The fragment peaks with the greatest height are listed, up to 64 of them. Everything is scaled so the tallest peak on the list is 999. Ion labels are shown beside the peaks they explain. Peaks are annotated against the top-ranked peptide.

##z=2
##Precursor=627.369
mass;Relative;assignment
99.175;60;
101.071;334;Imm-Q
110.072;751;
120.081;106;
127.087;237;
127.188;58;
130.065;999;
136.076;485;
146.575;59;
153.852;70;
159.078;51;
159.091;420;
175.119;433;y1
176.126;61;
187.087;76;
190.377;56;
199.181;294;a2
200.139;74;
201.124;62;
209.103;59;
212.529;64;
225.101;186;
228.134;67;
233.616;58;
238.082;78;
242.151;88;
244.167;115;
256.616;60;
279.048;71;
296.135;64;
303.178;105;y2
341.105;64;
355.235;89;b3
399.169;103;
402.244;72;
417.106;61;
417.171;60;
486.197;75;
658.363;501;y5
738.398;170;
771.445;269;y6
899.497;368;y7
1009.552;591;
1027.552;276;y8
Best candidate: LIQQLNLQQR - 0.99
Mods: none
Elemental formula: C54H96N18O16
Theoretical neutral mass: 1252.7252 Da
Intensity explained: 32%
Backbone bonds with an ion: 6 of 9
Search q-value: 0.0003

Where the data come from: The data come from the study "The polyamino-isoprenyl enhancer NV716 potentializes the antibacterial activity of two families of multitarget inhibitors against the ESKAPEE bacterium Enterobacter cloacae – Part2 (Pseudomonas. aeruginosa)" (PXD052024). Sampled organism(s): Pseudomonas aeruginosa BWHPSA046. The sample: strain: PAO1; material: total cell lysate; extract: streptavidin enrichment of desthiobiotin-clicked proteins. Digestion protease: trypsin. Which instrument? Q Exactive Plus. Fragment peaks have been charge-reduced to 1+ wherever their charge could be determined.